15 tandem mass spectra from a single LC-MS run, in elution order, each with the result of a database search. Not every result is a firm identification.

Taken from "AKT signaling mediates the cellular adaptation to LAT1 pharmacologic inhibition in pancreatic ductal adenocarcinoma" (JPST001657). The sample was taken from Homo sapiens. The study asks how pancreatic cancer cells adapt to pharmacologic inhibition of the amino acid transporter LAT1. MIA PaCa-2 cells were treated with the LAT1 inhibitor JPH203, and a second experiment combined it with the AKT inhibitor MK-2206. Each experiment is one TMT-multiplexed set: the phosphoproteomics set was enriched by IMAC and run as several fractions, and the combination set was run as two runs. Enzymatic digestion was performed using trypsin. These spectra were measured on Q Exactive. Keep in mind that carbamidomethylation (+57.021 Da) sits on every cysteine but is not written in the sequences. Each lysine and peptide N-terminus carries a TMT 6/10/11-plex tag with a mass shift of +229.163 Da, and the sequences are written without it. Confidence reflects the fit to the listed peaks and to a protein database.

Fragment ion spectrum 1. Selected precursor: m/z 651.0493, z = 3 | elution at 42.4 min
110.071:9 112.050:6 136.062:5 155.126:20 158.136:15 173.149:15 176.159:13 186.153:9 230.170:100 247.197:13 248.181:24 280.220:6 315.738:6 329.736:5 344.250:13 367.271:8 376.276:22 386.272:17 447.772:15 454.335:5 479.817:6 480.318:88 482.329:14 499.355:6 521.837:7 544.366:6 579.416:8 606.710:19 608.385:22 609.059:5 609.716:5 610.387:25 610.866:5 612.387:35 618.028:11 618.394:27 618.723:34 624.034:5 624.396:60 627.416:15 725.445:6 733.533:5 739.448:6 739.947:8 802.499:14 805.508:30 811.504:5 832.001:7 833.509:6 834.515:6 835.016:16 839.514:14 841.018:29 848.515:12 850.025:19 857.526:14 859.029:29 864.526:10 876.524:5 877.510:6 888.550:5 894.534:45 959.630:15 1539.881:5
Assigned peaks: y1 376.28 | y2 733.53 | y2 2+ 367.27 | y4 959.63 | y4 2+ 480.32 | b1 386.27 | b2 499.36 | b3 627.42 | b5 811.50 | y5-H3PO4 2+ 521.84 | b2-NH3 482.33 | b3-NH3 610.39 | b6-H3PO4 894.53 | b6-H3PO4 2+ 447.77 | b9-H3PO4 2+ 739.45 | prec-H3PO4 3+ 618.39 | whole tag 230.17 | prec-H3PO4 3+ M+1 618.72 | b9-H3PO4 2+ M+1 739.95
What it could be:
#1 RLQPST(ph)PEKK [99%]

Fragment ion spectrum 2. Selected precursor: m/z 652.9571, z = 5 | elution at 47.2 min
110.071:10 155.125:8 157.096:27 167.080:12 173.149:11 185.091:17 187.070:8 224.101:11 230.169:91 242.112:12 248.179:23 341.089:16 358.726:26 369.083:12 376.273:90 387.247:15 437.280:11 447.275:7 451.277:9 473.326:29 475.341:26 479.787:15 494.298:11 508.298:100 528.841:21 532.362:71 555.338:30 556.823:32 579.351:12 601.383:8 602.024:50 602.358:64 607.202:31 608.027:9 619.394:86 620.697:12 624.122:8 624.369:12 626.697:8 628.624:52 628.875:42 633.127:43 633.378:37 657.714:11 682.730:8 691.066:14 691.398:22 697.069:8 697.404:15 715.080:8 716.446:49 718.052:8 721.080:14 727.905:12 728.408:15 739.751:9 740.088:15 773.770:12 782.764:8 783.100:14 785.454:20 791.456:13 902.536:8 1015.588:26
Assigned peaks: y1 376.27 | y2 475.34 | y3 532.36 | y4 619.39 | y5 716.45 | y5 2+ 358.73 | b3 2+ 387.25 | b4 2+ 451.28 | b5 2+ 479.79 | b6 1015.59 | b6 2+ 508.30 | b7 2+ 556.82 | b10 3+ 555.34 | y4-H2O 601.38 | b12-H3PO4 2+ 902.54 | int. PSG-H2O 224.10 | int. PSG 242.11 | whole tag 230.17
What it could be:
#1 KGEQGGPPPKAS(ph)PSTAGETPSGVK [85%]
#2 KGEQGGPPPKASPSTAGET(ph)PSGVK [10%]

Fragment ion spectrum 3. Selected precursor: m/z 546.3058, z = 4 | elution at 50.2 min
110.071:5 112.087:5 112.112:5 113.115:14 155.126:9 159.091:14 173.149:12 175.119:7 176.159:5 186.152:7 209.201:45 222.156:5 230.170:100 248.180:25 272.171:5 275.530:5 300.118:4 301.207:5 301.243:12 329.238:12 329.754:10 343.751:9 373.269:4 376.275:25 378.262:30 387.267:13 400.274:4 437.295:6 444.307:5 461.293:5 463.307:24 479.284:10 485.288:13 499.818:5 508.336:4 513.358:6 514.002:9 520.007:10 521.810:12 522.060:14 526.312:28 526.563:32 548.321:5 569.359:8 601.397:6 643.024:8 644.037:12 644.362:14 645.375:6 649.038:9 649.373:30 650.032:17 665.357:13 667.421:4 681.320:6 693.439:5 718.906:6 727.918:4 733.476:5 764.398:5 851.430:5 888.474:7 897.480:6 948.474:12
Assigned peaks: y1 376.28 | y2 463.31 | y9 2+ 665.36 | b1 329.24 | b2 2+ 343.75 | b3-H3PO4 2+ 378.26 | a1 301.24 | prec-H3PO4 4+ 521.81 | int. PSD 300.12 | Imm-R-NH3 112.09 | Imm-W 159.09 | whole tag 230.17 | prec-H3PO4 4+ M+1 522.06
What it could be:
#1 VKS(ph)PQRPSDWSK [90%]
#2 VKSPQRPS(ph)DWSK [5%]

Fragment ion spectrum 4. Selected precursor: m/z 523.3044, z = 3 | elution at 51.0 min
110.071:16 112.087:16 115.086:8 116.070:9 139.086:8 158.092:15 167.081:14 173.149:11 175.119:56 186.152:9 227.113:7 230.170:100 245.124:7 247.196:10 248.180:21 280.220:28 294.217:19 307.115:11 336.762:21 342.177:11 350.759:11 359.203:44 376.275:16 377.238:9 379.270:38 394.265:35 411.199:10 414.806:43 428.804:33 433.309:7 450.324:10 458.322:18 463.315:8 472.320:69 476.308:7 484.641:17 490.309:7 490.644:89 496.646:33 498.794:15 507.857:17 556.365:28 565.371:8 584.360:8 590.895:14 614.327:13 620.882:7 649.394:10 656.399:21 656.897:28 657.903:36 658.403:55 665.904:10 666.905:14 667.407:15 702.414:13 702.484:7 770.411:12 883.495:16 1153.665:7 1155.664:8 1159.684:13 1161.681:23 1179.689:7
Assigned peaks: y1 175.12 | y3 359.20 | b1 2+ 294.22 | b2 2+ 350.76 | b3 2+ 379.27 | b4 2+ 428.80 | b5 2+ 472.32 | y1-NH3 158.09 | y2-NH3 245.12 | y3-NH3 342.18 | y6-H3PO4 614.33 | y8-H3PO4 770.41 | y9-H3PO4 883.50 | b5-H2O 2+ 463.32 | b7-H3PO4 2+ 556.37 | prec-H3PO4 3+ 490.64 | Imm-R-NH3 112.09 | whole tag 230.17
What it could be:
#1 KLGVSVS(ph)PSR [90%]
#2 KLGVS(ph)VSPSR [10%]

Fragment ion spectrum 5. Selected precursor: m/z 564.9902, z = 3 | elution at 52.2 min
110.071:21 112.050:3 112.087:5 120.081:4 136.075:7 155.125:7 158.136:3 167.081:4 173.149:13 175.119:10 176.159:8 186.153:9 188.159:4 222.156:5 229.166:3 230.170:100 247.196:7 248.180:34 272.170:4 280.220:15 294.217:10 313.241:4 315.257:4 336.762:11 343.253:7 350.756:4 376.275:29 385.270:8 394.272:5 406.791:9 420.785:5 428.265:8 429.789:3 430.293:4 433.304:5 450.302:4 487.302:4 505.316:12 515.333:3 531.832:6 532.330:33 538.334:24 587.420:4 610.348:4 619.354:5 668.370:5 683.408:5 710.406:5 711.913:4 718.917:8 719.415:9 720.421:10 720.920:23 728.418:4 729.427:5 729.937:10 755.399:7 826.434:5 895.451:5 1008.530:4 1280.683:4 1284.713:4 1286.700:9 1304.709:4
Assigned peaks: y1 376.28 | y2 505.32 | y3 668.37 | y4 755.40 | y5 826.43 | b1 587.42 | b1 2+ 294.22 | b2 2+ 350.76 | y2-H2O 487.30 | y6-H3PO4 895.45 | b3-H3PO4 2+ 385.27 | b4-H3PO4 2+ 420.79 | b5-NH3 1008.53 | b7-H3PO4 2+ 610.35 | prec-H3PO4 3+ 532.33 | Imm-Y 136.08 | whole tag 230.17
What it could be:
#1 KLS(ph)ASYEK [95%]

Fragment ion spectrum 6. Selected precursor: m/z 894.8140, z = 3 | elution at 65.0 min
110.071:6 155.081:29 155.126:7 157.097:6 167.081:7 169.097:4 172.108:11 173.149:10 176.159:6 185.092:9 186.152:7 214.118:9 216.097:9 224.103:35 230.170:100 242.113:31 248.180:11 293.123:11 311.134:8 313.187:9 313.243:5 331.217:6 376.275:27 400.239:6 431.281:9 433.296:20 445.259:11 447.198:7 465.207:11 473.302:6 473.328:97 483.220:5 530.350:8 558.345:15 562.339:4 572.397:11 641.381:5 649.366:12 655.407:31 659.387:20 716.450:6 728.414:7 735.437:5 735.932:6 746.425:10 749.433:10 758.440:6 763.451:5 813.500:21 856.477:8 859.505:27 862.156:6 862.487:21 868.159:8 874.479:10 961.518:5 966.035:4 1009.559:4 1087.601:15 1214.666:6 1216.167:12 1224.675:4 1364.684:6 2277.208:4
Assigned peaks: y1 376.28 | y2 433.30 | y3 562.34 | y4 649.37 | y6 859.51 | y8 1087.60 | b2 473.30 | b4-H3PO4 655.41 | b8-H3PO4 1009.56 | b10-H3PO4 2+ 749.43 | prec-H3PO4 3+ 862.16 | whole tag 230.17
What it could be:
#1 SRLS(ph)PAGEMKPMPLSEGK [95%]

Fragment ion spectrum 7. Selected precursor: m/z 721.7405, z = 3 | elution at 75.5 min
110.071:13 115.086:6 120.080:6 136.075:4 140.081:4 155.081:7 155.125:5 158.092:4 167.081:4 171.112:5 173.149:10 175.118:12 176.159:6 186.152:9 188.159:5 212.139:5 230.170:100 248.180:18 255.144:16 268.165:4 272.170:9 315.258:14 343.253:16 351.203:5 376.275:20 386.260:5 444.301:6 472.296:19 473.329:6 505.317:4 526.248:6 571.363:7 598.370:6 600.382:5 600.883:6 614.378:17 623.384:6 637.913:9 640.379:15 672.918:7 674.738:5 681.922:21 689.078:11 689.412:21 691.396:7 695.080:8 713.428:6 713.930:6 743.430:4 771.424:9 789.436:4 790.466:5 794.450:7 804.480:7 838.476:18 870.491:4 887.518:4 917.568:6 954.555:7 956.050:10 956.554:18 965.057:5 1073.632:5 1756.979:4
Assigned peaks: y1 175.12 | y2 272.17 | y6 640.38 | y8 838.48 | y9 2+ 598.37 | y11 2+ 713.43 | b1 343.25 | b2 472.30 | b3 571.36 | y1-NH3 158.09 | y2-NH3 255.14 | b5-H3PO4 771.42 | b6-H3PO4 870.49 | b7-H3PO4 2+ 614.38 | b11-H3PO4 2+ 790.47 | a1 315.26 | a2 444.30 | prec-H3PO4 3+ 689.08 | int. PGL 268.17 | whole tag 230.17 | prec-H3PO4 3+ M+1 689.41 | y11 2+ M+1 713.93
What it could be:
#1 LEVS(ph)MVKPTPGLTPR [99%]

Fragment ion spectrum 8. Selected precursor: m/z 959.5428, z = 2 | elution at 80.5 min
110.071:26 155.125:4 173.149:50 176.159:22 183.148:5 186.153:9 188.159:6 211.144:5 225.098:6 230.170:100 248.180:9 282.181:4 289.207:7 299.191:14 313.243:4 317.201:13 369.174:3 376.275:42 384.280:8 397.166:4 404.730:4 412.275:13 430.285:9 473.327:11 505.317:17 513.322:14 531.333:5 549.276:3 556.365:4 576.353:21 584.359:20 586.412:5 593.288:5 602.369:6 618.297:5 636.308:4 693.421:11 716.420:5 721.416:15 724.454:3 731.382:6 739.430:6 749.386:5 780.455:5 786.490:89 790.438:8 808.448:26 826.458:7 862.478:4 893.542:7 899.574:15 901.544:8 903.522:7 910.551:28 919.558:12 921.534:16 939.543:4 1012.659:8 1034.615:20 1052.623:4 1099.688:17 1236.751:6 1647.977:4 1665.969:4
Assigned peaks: y1 376.28 | y2 505.32 | y3 576.35 | y5 786.49 | y6 899.57 | y7 1012.66 | y8 1099.69 | y9 1236.75 | b1 397.17 | b2-H3PO4 412.28 | b3-H3PO4 513.32 | b3-H2O 593.29 | b4-H3PO4 584.36 | b5-H3PO4 721.42 | b6-H3PO4 808.45 | b6-H3PO4 2+ 404.73 | b7-H3PO4 921.53 | b8-H3PO4 1034.62 | a1 369.17 | prec-H3PO4 2+ 910.55 | int. LP-CO 183.15 | int. LP 211.14 | int. HS 225.10 | int. PLA 282.18 | Imm-H 110.07 | whole tag 230.17
What it could be:
#1 S(ph)LTAHSLLPLAEK [45%]
#2 SLT(ph)AHSLLPLAEK [30%]
#3 SLTAHS(ph)LLPLAEK [20%]

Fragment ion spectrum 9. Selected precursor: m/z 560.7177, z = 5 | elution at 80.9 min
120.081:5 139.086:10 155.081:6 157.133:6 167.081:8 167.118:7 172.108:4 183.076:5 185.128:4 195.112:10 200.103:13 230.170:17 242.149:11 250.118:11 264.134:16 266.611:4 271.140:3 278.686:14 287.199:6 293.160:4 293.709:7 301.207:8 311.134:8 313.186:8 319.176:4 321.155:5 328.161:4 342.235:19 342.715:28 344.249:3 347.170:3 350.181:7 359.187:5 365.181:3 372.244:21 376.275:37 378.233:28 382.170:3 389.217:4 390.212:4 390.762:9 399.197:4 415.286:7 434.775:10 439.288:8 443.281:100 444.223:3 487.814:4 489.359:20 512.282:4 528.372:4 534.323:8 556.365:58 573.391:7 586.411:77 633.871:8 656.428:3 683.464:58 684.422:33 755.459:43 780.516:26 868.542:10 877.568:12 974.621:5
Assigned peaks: y1 376.28 | y2 489.36 | y3 586.41 | y3 2+ 293.71 | y4 683.46 | y4 2+ 342.24 | y5 780.52 | y5 2+ 390.76 | y6 877.57 | y6 2+ 439.29 | y7 974.62 | y7 2+ 487.81 | b1 301.21 | b2 372.24 | b3 443.28 | b4 556.37 | b5 684.42 | b6 755.46 | b7 868.54 | a2 344.25 | a3 415.29 | a4 528.37 | a5 656.43 | int. AL-CO 157.13 | int. PP-CO 167.12 | int. QA-CO 172.11 | int. AL 185.13 | int. PP 195.11 | int. QA 200.10 | int. LQ 242.15 | int. AQA 271.14 | int. ALQ 313.19 | int. QAQ 328.16 | int. PPPP 389.22 | int. QAQA 399.20 | whole tag 230.17
What it could be:
#1 AAALQALQAQAPTS(ph)PPPPPPPLK [85%]
#2 AAALQALQAQAPT(ph)SPPPPPPPLK [15%]

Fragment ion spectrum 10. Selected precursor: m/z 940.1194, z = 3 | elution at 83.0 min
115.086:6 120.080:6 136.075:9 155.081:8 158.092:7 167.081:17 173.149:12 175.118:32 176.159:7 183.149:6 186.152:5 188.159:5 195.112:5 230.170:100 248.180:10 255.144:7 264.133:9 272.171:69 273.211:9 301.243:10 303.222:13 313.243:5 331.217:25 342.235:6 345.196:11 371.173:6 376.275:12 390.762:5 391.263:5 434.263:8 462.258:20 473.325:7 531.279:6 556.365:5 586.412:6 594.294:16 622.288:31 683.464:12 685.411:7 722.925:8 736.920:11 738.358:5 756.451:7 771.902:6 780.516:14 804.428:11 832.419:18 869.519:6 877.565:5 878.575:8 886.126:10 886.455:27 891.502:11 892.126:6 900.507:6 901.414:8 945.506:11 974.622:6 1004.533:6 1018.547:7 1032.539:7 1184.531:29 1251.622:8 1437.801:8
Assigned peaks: y1 175.12 | y2 272.17 | b1 331.22 | b2 462.26 | b3 622.29 | b5 832.42 | b6 945.51 | b7 1032.54 | y1-NH3 158.09 | y2-NH3 255.14 | y6-H3PO4 738.36 | y7-H3PO4 901.41 | y10-H3PO4 1184.53 | a1 303.22 | a2 434.26 | a3 594.29 | a5 804.43 | int. PG 155.08 | int. CPL 371.17 | Imm-F 120.08 | Imm-Y 136.08 | whole tag 230.17
What it could be:
#1 TMCPLLSM(ox)KPGEYSYFS(ph)PR [85%]
#2 TMCPLLSM(ox)KPGEYS(ph)YFSPR [10%]

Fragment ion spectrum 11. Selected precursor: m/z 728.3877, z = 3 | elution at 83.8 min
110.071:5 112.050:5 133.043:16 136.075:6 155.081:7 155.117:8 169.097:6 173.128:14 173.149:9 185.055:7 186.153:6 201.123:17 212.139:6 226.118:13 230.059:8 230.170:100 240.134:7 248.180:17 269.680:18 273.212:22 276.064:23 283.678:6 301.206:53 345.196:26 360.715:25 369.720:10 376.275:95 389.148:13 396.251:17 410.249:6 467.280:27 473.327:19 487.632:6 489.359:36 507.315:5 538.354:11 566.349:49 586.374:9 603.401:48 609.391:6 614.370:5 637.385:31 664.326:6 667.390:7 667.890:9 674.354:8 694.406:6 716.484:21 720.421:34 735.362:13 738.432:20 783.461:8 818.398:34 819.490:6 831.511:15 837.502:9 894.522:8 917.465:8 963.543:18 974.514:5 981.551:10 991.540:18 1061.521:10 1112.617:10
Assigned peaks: y1 376.28 | y2 489.36 | y3 603.40 | y4 716.48 | y5 831.51 | y6 991.54 | b1 301.21 | b4 664.33 | b5 735.36 | y3-NH3 586.37 | y6-NH3 974.51 | b3-H3PO4 467.28 | b4-H3PO4 566.35 | b5-H3PO4 637.39 | b6-H3PO4 738.43 | b6-H2O 818.40 | b7-H3PO4 837.50 | b7-H2O 917.47 | b8-H3PO4 894.52 | b9-H3PO4 981.55 | b9-H2O 1061.52 | a1 273.21 | int. TV-CO 173.13 | int. TV 201.12 | int. CD 276.06 | int. ICD 389.15 | Imm-C(cam) 133.04 | whole tag 230.17
What it could be:
#1 APS(ph)VATVGSICDLNLK [99%]

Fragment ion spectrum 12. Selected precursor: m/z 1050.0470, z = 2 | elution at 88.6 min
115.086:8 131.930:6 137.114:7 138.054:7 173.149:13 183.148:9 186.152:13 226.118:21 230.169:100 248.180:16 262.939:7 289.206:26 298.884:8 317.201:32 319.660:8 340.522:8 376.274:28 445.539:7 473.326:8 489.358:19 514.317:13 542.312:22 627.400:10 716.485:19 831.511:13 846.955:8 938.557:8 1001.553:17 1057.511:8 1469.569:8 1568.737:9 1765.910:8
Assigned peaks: y1 376.27 | y2 489.36 | y4 716.49 | y5 831.51 | b1 317.20 | b3 542.31 | b8-H3PO4 1057.51 | a1 289.21 | a3 514.32 | whole tag 230.17
What it could be:
#1 SPQIS(ph)MSDIDLNLK [60%]
#2 SPQISMS(ph)DIDLNLK [35%]

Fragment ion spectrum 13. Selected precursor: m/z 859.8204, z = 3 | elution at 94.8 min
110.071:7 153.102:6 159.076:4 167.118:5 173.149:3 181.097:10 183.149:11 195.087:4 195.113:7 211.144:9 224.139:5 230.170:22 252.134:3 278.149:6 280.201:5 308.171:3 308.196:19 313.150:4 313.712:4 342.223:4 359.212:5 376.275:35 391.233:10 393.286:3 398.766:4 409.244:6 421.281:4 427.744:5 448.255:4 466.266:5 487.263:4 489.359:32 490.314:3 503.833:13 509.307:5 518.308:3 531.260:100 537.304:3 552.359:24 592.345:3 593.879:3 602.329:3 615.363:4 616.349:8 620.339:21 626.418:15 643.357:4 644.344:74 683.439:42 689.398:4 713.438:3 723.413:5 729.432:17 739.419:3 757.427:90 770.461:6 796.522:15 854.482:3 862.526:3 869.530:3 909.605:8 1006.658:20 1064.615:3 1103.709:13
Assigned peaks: y1 376.28 | y2 489.36 | y3 626.42 | y3 2+ 313.71 | y4 683.44 | y4 2+ 342.22 | y5 796.52 | y5 2+ 398.77 | y6 909.61 | y7 1006.66 | y7 2+ 503.83 | y8 1103.71 | y8 2+ 552.36 | b1 359.21 | b3 531.26 | b4 644.34 | b5 757.43 | b6 854.48 | b8 1064.62 | y9-H3PO4 2+ 593.88 | b5-H2O 739.42 | a4 616.35 | a5 729.43 | int. TG 159.08 | int. PP-CO 167.12 | int. IP-CO 183.15 | int. GH 195.09 | int. PP 195.11 | int. IP 211.14 | int. IGH 308.17 | int. IPP 308.20 | int. PPLT 409.24 | int. IIPP 421.28 | int. PPLTG 466.27 | int. PLIGH 518.31 | int. PPLTGA 537.30 | int. PPLIGH 615.36 | Imm-H 110.07 | whole tag 230.17
What it could be:
#1 EGDIIPPLTGAT(ph)PPLIGHLK [95%]

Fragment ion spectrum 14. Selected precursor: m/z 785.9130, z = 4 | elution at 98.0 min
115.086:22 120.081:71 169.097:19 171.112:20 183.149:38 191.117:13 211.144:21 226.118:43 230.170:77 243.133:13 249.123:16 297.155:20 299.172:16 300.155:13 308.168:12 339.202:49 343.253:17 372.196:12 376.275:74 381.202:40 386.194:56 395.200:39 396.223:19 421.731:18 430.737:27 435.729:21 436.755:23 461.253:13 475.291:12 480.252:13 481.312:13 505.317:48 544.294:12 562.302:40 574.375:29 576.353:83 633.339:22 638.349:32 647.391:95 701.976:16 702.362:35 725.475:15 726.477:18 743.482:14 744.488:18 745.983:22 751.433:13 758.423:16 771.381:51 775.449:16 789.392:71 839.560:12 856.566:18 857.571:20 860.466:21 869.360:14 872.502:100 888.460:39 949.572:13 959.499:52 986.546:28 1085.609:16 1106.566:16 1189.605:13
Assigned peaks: y1 376.28 | y2 505.32 | y3 576.35 | y4 647.39 | y5 775.45 | y6 872.50 | y6 2+ 436.76 | y7 986.55 | y8 1085.61 | b3 461.25 | b4 562.30 | b5 633.34 | y5-NH3 758.42 | b4-H2O 544.29 | b6-H3PO4 702.36 | b7-H3PO4 789.39 | b7-H2O 869.36 | b8-H3PO4 888.46 | b9-H3PO4 959.50 | b10-H3PO4 1106.57 | int. VA 171.11 | int. PL-CO 183.15 | int. PL 211.14 | int. PQ 226.12 | int. LE 243.13 | int. FT 249.12 | int. PQA 297.16 | int. LQG 299.17 | int. GLE 300.16 | int. PLQ 339.20 | int. PLQG 396.22 | int. PLQGLE 638.35 | Imm-F 120.08 | whole tag 230.17
What it could be:
#1 SSGTAS(ph)SVAFTPLQGLEIVNPQAAEK [85%]
#2 SSGTASS(ph)VAFTPLQGLEIVNPQAAEK [10%]

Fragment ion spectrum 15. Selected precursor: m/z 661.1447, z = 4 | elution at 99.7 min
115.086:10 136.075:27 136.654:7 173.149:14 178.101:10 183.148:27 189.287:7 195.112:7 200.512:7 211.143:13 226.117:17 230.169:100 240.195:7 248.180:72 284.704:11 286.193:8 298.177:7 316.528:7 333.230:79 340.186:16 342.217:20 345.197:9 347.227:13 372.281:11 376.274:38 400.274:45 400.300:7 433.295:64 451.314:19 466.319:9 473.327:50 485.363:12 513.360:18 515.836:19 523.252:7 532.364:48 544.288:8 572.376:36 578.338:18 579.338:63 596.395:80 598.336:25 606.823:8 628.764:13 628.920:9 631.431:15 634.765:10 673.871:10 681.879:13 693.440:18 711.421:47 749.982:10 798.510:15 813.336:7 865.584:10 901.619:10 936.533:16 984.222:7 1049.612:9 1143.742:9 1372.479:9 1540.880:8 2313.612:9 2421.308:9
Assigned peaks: y1 376.27 | y2 473.33 | y4 901.62 | y4 2+ 451.31 | y5 2+ 515.84 | y6 1143.74 | y6 2+ 572.38 | y7 2+ 628.92 | y8 2+ 693.44 | y9 2+ 749.98 | y10 2+ 798.51 | b2 400.27 | b3 513.36 | b4-H3PO4 596.40 | a2 372.28 | a3 485.36 | int. SPL 298.18 | int. PLE 340.19 | whole tag 230.17
What it could be:
#1 GLLT(ph)PPASPLELLEAKPK [98%]